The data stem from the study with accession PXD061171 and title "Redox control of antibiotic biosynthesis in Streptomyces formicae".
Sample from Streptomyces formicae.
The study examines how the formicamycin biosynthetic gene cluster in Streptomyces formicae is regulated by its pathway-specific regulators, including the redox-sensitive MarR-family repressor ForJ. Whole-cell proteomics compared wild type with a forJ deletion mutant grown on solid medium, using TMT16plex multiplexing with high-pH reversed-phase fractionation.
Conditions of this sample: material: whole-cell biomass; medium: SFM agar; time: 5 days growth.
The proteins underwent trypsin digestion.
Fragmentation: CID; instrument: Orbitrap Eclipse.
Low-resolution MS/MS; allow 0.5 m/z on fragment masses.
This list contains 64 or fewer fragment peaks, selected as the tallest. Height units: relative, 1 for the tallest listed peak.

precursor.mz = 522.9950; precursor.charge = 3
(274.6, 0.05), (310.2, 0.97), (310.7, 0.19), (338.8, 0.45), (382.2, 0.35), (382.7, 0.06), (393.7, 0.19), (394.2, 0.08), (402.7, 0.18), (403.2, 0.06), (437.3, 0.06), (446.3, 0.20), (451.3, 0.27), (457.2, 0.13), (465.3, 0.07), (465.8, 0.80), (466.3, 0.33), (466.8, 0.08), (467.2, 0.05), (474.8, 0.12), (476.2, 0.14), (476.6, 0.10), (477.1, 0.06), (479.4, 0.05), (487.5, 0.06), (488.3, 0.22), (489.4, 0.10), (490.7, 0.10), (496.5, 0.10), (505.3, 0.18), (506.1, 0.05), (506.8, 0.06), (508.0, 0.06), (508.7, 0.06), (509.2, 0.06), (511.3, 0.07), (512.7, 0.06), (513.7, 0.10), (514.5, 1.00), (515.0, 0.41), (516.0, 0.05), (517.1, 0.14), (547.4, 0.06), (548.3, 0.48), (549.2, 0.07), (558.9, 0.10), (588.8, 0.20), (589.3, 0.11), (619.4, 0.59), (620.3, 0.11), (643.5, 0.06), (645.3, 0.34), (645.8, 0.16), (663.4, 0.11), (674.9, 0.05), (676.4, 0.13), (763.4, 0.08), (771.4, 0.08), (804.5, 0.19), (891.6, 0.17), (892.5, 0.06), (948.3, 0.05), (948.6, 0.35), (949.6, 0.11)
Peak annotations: 310.2 y3²⁺, 338.8 y4²⁺, 382.2 y5²⁺, 393.7 b5-H2O²⁺, 402.7 b5²⁺, 437.3 b6-H2O²⁺, 446.3 b6²⁺, 451.3 y1, 465.8 b7-H2O²⁺, 474.8 b7²⁺, 505.3 y2-NH3, 506.1 y2-NH3 13C, 514.5 b8-H2O²⁺, 517.1 parent-H2O³⁺, 558.9 b9²⁺, 619.4 y3, 620.3 y3 13C, 676.4 y4, 763.4 y5, 804.5 b5, 891.6 b6, 892.5 b6 13C, 948.6 b7, 949.6 b7 13C
Leading candidate: (tmtpro)-VVTTVSGPAK(tmtpro)
Estimated confidence: 0.90
Modifications: a TMTpro tag on the N-terminus and a TMTpro tag on K10 | Formula: C58[13C]14H125N13[15N]4O20 | Error: -0.4 ppm | Share of listed intensity explained: 59% | Backbone bonds with an ion: 4 of 9 | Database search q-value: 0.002